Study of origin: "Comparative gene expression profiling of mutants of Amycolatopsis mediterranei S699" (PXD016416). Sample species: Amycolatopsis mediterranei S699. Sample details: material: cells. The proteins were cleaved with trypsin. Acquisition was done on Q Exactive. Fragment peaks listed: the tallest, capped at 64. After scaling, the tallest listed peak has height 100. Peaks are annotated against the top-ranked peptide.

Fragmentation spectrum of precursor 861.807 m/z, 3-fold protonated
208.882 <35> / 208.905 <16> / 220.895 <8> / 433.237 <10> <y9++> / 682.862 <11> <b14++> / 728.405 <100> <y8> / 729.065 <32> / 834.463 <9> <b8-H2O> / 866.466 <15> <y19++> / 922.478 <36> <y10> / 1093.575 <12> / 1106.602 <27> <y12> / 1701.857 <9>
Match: LGLDPEKVNVNGGAIALGHPIGASGAR
Confidence in the match: tentative
Next best: none
Measured neutral mass: 2582.399 Da